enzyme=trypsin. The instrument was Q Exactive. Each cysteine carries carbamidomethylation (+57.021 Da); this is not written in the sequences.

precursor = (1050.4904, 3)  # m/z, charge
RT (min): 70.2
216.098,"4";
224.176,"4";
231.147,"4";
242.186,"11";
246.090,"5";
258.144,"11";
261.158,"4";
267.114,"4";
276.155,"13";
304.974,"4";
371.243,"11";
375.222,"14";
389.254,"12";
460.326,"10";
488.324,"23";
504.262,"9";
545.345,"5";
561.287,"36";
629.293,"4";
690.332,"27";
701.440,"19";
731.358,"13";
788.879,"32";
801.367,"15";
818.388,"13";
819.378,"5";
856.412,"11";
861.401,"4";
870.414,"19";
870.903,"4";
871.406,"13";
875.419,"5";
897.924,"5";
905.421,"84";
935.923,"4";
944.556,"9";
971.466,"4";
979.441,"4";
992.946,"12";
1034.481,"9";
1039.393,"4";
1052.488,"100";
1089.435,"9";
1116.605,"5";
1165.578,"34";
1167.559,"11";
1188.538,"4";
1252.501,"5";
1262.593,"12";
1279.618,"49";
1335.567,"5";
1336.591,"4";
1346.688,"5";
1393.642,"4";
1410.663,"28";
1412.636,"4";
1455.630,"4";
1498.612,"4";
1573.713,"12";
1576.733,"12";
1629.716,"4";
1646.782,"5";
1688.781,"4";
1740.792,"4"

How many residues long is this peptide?
Peptide length = 28 residues.

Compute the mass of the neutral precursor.
Multiplying (m/z − 1.00728) by 3 gives a neutral mass of 3148.449 Da.

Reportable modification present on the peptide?
No, there is none to report.

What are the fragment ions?
276.155 y2; 375.222 y3; 504.262 y4; 561.287 y5; 690.332 y6; 818.388 y7; 905.421 y8; 1052.488 y9; 1165.578 y10; 1279.618 y11; 1410.663 y12; 1573.713 y13; 242.186 b2; 389.254 b3; 488.324 b4; 545.345 b5; 701.440 b7; 944.556 b9; 1116.605 b11; 1346.688 b13; 731.358 b14++; 1576.733 b15; 788.879 b15++; 870.414 b16++; 935.923 b17++; 992.946 b18++; 258.144 y2-H2O; 801.367 y7-NH3; 1034.481 y9-H2O; 1262.593 y11-NH3; 1393.642 y12-NH3; 224.176 b2-H2O; 371.243 b3-H2O; 861.401 b16-H2O++; 460.326 a4; 216.098 internal SQ; 246.090 internal MN; 261.158 internal LF

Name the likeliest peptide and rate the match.
KLFVGGVKDGDTEDDYMNLFSQEGEVEK - 99%

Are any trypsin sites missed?
The number of missed sites is 2: after K1 and K8.